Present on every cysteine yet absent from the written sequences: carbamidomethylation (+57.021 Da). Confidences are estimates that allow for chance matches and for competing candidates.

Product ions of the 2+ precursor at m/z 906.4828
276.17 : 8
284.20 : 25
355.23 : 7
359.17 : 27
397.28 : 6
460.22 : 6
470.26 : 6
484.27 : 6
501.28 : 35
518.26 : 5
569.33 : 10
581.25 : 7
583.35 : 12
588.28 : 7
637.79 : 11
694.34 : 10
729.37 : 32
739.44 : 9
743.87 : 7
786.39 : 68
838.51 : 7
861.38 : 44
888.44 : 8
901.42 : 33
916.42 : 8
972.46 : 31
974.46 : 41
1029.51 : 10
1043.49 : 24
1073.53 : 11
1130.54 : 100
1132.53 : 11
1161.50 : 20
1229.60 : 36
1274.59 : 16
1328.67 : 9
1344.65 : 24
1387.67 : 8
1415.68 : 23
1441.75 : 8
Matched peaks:
y(10) 1130.54
y(7) 861.38
y(8) 974.46
b(3) 284.20
y(12) 1344.65
y(13) 1415.68
b(6) 583.35
y(9) 1073.53
b(8) 739.44
b(9) 838.51
b(4) 397.28
y(4) 518.26
Top candidate: VLALADVGVLPMDDVER
Confidence in the match: firm
Competing matches: none
PTMs: none; Formula: C79H134N20O26S; Monoisotopic mass: 1810.9499 Da; Precursor error: +0.6 ppm; Matched intensity: 40%; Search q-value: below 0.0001; Protein's organism: Myxococcus xanthus; Stretches of unproven order: V1-A3, P11-D13, D14-R17

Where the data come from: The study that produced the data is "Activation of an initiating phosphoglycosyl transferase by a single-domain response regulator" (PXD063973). The sample originates from Myxococcus xanthus DK 1622. Cells grown exponentially in 1% CTT broth; whole-cell SLS lysis, trypsin digest and DIA, or biotin labelling, streptavidin pull-down and on-bead digest with DDA; nanoLC C18, Orbitrap Exploris 480, HCD. Sample details: strain: DK1622 background; material: cells. Digestion enzyme: trypsin. The measurements used Orbitrap Exploris 480 as the mass spectrometer and HCD for fragmentation.